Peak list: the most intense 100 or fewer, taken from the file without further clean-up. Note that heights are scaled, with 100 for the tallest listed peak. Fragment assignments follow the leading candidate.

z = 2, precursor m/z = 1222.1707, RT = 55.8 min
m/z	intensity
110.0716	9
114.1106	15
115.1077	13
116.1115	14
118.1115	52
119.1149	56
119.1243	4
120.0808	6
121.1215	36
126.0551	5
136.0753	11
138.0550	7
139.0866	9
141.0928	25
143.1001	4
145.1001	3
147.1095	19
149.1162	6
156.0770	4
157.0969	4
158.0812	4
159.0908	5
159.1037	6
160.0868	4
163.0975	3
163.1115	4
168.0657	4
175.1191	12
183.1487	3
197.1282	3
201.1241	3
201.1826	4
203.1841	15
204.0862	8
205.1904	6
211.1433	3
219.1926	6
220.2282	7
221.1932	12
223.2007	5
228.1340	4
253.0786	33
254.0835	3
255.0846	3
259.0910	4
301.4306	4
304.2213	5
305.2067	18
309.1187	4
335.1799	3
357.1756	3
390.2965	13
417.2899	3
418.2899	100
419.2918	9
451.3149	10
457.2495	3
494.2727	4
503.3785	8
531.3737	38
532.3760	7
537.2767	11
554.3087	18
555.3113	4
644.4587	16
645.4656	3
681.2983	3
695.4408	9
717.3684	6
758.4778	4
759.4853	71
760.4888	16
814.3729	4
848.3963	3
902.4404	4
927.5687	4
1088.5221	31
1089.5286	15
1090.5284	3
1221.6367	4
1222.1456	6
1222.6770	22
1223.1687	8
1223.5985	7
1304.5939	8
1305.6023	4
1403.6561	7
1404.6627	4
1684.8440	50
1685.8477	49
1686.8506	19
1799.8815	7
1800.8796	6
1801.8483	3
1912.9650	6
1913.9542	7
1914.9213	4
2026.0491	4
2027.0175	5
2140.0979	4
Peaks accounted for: y1 = 175.1191; y4 = 457.2495; y5 = 554.3087; y6 = 717.3684; y8 = 902.4404; y9 = 1088.5221; y11 = 1304.5939; y12 = 1403.6561; y15 = 1684.8440; y16 = 1799.8815; y17 = 1912.9650; y18 = 2026.0491; b1 = 418.2899; b2 = 531.3737; b3 = 644.4587; b4 = 759.4853; b6 = 927.5687; y5-17 = 537.2767; y7-17 = 814.3729; a1 = 390.2965; a2 = 503.3785; internal VT = 201.1241; Imm-Y = 136.0753; Imm-W = 159.0908; tag reporter = 114.1106; tag reporter = 115.1077; tag reporter = 116.1115; tag reporter = 118.1115; tag reporter = 119.1149; tag reporter = 121.1215; b1 iso1 = 419.2918; b2 iso1 = 532.3760; y5 iso1 = 555.3113; b3 iso1 = 645.4656; b4 iso1 = 760.4888; y9 iso1 = 1089.5286; y9 iso2 = 1090.5284; y11 iso1 = 1305.6023; y12 iso1 = 1404.6627; y15 iso1 = 1685.8477; y15 iso2 = 1686.8506; y16 iso1 = 1800.8796; y17 iso1 = 1913.9542
Peptide call: [iTRAQ8plex]-LILDPALVTDWANYPPGQR (very high, 99%)
PTMs: an iTRAQ 8-plex tag on the N-terminus | Formula: C106[13C]7H175N28[15N]O31 | Monoisotopic mass: 2442.3214 Da | Error: +2.2 ppm | Matched intensity: 67% | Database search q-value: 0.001 | Protein match: Alpha glucosidase (C7M84_014136, A0A423SUA5) | Position in protein: 352-370 | Measured neutral mass: 2442.327 Da | Order taken from the database: P5-A6, T9-D10, A12-N13, P16-Q18

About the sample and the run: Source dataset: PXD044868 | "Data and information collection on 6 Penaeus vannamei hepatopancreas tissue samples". Organism: Penaeus vannamei. Experimental condition: material: hepatopancreas; treatment: white spot syndrome virus infection; time: 12 h post infection. Digest: trypsin. Spectrometer: Q Exactive HF.